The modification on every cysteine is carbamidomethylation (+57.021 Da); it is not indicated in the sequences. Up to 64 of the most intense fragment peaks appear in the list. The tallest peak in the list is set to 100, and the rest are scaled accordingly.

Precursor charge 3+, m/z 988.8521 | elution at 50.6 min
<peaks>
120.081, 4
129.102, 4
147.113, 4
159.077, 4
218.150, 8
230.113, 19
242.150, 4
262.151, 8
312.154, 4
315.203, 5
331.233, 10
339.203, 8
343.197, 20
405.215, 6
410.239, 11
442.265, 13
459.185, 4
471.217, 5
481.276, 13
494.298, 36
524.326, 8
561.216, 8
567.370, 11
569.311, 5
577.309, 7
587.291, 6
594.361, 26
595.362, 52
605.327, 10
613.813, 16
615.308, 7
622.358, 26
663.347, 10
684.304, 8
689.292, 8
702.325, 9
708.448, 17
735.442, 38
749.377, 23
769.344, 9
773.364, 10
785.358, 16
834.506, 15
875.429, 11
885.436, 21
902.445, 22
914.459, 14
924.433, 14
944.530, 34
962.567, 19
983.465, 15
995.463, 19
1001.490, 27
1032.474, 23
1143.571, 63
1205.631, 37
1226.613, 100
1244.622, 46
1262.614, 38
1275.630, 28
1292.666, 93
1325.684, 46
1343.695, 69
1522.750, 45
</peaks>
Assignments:
147.113  y(1)
218.150  y(2)
331.233  y(3)
494.298  y(4)
622.358  y(5)
735.442  y(6)
834.506  y(7)
962.567  y(8)
1205.631  y(10)
1292.666  y(11)
1522.750  y(13)
159.077  b(2)
230.113  b(3)
343.197  b(4)
442.265  b(5)
773.364  b(8)
1143.571  b(11)
1244.622  b(12)
1343.695  b(13)
129.102  y(1)-H2O
605.327  y(5)-NH3
1226.613  b(12)-H2O
613.813  b(12)-H2O²⁺
1325.684  b(13)-H2O
663.347  b(13)-H2O²⁺
315.203  a(4)
242.150  LQ internal
405.215  LQY internal
459.185  SNEQ internal
471.217  NEQV internal
Sequence: SAALVSDELKETVVTESNEQVLQYLAK - 0.99
Mods: none | Theoretical neutral mass: 2963.5339 Da | Precursor mass error: +0.2 ppm | Bonds covered: 19 of 26 | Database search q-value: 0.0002 | Neutral mass: 2963.534 Da

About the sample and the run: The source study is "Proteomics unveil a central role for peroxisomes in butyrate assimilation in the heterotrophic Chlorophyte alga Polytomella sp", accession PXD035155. Sample source (organism): Polytomella sp. SAG 198.80. Sample conditions: strain: SAG 198.80; material: cells; medium: HBP medium with butyrate (1 gC/L); time: exponential growth phase. Proteins were subjected to digestion with trypsin. The mass spectrometer was Q Exactive HF.